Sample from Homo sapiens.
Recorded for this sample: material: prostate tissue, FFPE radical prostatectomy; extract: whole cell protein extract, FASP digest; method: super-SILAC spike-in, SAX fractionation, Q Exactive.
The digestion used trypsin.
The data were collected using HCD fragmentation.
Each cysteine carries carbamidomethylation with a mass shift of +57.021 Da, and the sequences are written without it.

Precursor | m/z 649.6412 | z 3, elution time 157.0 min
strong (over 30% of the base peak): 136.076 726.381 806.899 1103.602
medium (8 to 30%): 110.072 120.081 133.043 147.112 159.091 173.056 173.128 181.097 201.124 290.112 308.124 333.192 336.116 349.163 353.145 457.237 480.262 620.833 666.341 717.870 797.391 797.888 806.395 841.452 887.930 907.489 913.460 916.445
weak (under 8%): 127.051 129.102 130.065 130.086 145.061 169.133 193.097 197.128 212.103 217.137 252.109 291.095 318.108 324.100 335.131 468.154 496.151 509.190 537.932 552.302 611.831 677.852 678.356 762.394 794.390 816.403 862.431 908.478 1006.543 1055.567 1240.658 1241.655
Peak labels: 147.112 (y1); 333.192 (y2); 480.262 (y3); 666.341 (y4); 794.390 (y5); 907.489 (y6); 1006.543 (y7); 1103.602 (y8); 552.302 (y8++); 1240.658 (y9); 620.833 (y9++); 677.852 (y10++); 726.381 (y11++); 806.395 (y12++); 537.932 (y12+++); 887.930 (y13++); 916.445 (y14++); 173.056 (b2); 336.116 (b3); 496.151 (b4); 129.102 (y1-H2O); 130.086 (y1-NH3); 717.870 (y11-NH3++); 797.888 (y12-NH3++); 318.108 (b3-H2O); 145.061 (a2); 308.124 (a3); 468.154 (a4); 169.133 (int(PV-CO)); 197.128 (int(PV)); 212.103 (int(PN)); 252.109 (int(NH)); 324.100 (int(YC)); 349.163 (int(PNH)); 509.190 (int(CPNH)); 110.072 (H immonium); 120.081 (F immonium); 133.043 (C(cam) immonium); 136.076 (Y immonium); 159.091 (W immonium); 678.356 (y10++ iso1); 806.899 (y12++ iso1)
Best match: N(+0.98)GYCPNHPVIQWFWK (prob. 99%)
Mods: deamidation on N1 | Calculated monoisotopic mass: 1945.8934 Da | Share of listed intensity explained: 78% | Measured neutral mass: 1945.902 Da